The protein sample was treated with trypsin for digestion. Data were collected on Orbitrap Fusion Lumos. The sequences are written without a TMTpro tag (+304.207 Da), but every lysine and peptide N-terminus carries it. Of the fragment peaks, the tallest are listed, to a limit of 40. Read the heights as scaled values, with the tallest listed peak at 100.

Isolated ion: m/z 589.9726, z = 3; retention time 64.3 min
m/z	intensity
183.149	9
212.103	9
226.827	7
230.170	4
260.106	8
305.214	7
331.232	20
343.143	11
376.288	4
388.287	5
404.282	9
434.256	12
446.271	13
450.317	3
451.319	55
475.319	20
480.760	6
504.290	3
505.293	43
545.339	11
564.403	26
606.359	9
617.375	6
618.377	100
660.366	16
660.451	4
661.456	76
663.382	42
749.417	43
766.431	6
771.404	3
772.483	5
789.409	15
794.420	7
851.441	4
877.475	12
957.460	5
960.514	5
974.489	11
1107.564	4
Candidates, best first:
- VAMGMGQEDVSALR (confidence 0.99)
Formula: C67[13C]7H127N19[15N]2O24S2 | Calculated mass: 1766.8980 Da | Precursor mass error: -1.1 ppm | Matched intensity: 29% | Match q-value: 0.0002 | Measured neutral mass: 1766.896 Da | Order taken from the database: S11-R14
Annotation: int. AMG at 260.106 | intact tag at 305.214 | a1 at 376.288 | b1 at 404.282 | y4 at 446.271 | b2 at 475.319 | y5 at 545.339 | b3 at 606.359 | y6 at 660.366 | b4 at 663.382 | a5 at 766.431 | y7-18 at 771.404 | y7 at 789.409 | b5 at 794.420 | b6 at 851.441 | y9-17 at 957.460 | y9 at 974.489
Probable co-eluting peptide: EAIMQTEPLK (3+), giving y1 at 451.319 | b2 at 505.293 | y2 at 564.403 | b3 at 618.377 | y3 at 661.456 | b4 at 749.417 | b5 at 877.475 | b7 at 1107.564